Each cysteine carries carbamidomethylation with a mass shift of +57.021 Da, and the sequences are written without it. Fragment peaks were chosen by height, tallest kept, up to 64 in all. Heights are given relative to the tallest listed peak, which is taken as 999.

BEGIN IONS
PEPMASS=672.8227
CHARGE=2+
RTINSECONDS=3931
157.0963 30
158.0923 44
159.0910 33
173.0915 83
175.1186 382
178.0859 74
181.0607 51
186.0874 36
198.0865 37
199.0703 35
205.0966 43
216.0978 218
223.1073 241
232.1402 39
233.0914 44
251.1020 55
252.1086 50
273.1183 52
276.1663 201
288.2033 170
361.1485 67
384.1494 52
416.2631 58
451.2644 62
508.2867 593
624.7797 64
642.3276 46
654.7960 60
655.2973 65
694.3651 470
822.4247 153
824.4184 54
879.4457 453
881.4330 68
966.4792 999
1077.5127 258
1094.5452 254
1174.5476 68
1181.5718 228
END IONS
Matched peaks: 966.4792 y8; 508.2867 y4; 694.3651 y5; 879.4457 y7; 175.1186 y1; 1077.5127 y9-NH3; 1094.5452 y9; 223.1073 a2; 1181.5718 y10; 216.0978 internal SQ; 288.2033 y2; 822.4247 y6; 361.1485 b3-H2O; 451.2644 y3; 251.1020 b2; 273.1183 internal QSG; 233.0914 b2-H2O; 158.0923 y1-NH3; 198.0865 internal SQ-H2O; 186.0874 internal GQ; 159.0910 immonium W
Candidate: YSQSGQWGYLR, probability 99%
Modifications: none
Chemical formula: C61H85N17O18
Calculated mass: 1343.6258 Da
Protein: Plastocyanin-like domain-containing protein (NITMOv2_3660, A0A0K2GHG0)

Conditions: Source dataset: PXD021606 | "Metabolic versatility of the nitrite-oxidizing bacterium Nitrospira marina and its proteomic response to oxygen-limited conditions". Derived from Nitrospira marina Nb-295. Conditions of this sample: strain: Nb-295; material: cells. Proteins were proteolysed with trypsin. The data come from Q Exactive.